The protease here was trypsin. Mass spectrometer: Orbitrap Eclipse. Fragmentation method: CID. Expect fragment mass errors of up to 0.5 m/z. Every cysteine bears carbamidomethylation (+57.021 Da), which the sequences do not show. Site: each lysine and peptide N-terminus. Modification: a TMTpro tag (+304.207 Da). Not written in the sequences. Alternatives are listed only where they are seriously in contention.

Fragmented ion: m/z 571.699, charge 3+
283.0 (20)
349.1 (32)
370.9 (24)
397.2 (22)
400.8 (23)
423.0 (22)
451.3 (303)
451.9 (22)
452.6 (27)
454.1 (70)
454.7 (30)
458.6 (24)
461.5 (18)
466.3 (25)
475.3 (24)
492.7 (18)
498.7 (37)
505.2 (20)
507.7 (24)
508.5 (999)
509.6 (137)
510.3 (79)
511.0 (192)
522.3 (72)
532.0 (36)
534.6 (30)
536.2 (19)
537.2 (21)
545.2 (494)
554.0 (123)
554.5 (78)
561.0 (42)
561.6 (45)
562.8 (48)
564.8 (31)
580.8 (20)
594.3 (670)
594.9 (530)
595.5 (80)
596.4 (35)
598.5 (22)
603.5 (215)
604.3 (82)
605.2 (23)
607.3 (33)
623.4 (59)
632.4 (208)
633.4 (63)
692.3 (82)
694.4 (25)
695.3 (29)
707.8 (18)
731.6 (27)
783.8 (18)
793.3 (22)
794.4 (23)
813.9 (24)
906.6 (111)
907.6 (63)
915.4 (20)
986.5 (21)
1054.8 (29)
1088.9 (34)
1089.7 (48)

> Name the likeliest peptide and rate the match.
1. IIFDLLSVGK [0.99]

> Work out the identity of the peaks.
y1 at 451.3; y2 at 508.5; y2 13C at 509.6; b7-H2O++ at 545.2; b7++ at 554.0; b8-H2O++ at 594.3; b8++ at 603.5; y3 at 607.3; b9++ at 632.4; y4 at 694.4; b5 at 906.6; b5 13C at 907.6

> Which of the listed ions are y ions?
y1, y2, y3 and y4.

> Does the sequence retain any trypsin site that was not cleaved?
None were missed.

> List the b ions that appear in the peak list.
b5, b7, b8 and b9.

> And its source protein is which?
FRY like transcription coactivator (Fryl, F8VQ05), residues 426 to 435.